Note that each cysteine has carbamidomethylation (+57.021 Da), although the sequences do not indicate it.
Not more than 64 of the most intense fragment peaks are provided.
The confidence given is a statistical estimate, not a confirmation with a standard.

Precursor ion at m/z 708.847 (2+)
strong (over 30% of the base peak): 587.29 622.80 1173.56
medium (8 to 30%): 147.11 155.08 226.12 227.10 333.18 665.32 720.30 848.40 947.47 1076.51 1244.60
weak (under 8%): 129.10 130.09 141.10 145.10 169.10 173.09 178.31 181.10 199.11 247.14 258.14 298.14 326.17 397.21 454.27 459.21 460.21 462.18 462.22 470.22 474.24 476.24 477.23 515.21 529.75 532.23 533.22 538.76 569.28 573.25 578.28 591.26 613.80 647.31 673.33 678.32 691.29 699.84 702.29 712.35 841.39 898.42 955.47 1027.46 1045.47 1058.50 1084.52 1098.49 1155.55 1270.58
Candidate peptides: {"ATAPEVKEEEGEK": "99%"}
Modified residues: none | Cleavages seen: 11 of 12 | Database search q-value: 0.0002 | Residues whose order the peaks leave open: G11-E12
Interpreted peaks:
y1-18: 129.10
y1-17: 130.09
AP-28 internal: 141.10
a2: 145.10
y1: 147.11
b2-18: 155.08
AP internal: 169.10
b2: 173.09
PE-28 internal: 199.11
b3-18: 226.12
PE internal: 227.10
y2-18: 258.14
APE internal: 298.14
PEV internal: 326.17
y3: 333.18
APEV internal: 397.21
PEVK internal: 454.27
y4: 462.22
b5: 470.22
y8^2: 474.24
y9-18^2: 529.75
y9^2: 538.76
y5-18: 573.25
y10-18^2: 578.28
y10^2: 587.29
y5: 591.26
y11-18^2: 613.80
y11^2: 622.80
y12^2: 673.33
prec-18^2: 699.84
y6-18: 702.29
PEVKEE internal: 712.35
y6: 720.30
y7: 848.40
y8: 947.47
b9: 955.47
y9-18: 1058.50
y9: 1076.51
b10: 1084.52
y10-18: 1155.55
y10: 1173.56
y11: 1244.60
b12: 1270.58

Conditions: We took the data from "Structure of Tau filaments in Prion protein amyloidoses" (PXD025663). Species of origin: Homo sapiens. The sample: material: frontal cortex; clinical group: Alzheimer disease; extract: sarkosyl-insoluble Tau fraction. Proteins were proteolysed with trypsin. The spectra come from Orbitrap Fusion Lumos, and fragmentation was by HCD.